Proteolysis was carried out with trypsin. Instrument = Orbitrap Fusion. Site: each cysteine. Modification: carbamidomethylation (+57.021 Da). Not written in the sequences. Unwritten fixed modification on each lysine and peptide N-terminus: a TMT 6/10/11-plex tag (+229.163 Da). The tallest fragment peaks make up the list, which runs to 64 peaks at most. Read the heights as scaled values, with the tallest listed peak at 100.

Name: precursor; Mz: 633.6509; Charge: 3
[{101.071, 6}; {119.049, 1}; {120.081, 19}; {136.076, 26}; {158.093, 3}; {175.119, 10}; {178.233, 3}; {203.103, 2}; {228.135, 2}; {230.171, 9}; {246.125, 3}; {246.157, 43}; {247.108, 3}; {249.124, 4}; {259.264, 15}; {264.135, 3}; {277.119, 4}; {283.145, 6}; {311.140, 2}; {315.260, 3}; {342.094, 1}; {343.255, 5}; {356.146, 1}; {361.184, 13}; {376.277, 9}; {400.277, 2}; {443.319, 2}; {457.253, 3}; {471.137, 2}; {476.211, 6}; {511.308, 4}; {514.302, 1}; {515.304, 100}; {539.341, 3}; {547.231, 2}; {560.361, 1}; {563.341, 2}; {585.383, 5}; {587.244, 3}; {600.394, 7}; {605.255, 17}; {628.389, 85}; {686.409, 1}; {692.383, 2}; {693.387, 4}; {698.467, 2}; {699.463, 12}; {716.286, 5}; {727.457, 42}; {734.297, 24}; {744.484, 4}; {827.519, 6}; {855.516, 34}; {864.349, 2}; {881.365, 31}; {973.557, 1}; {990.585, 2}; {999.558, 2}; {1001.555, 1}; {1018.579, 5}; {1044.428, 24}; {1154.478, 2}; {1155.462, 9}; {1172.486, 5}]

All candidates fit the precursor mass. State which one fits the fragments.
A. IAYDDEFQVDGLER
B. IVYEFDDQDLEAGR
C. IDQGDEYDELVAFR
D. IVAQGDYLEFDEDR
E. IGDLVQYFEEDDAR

The answer is IGDLVQYFEEDDAR, option E. Matching b and y ions: 3 for A, 2 for B, 2 for C, 2 for D and 16 for E.

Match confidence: 99%
Assignments: 101.071 [imm. Q]; 120.081 [imm. F]; 136.076 [imm. Y]; 158.093 [y1-NH3]; 175.119 [y1]; 228.135 [internal VQ]; 230.171 [cleaved tag]; 246.157 [y2]; 249.124 [internal FE-CO]; 277.119 [internal FE]; 283.145 [internal YF-CO]; 311.140 [internal YF]; 315.260 [a1]; 343.255 [b1]; 361.184 [y3]; 400.277 [b2]; 476.211 [y4]; 515.304 [b3]; 587.244 [y5-H2O]; 600.394 [a4]; 605.255 [y5]; 628.389 [b4]; 699.463 [a5]; 716.286 [y6-H2O]; 727.457 [b5]; 734.297 [y6]; 827.519 [a6]; 855.516 [b6]; 881.365 [y7]; 990.585 [a7]; 1001.555 [b7-NH3]; 1018.579 [b7]; 1044.428 [y8]; 1154.478 [y9-H2O]; 1155.462 [y9-NH3]; 1172.486 [y9]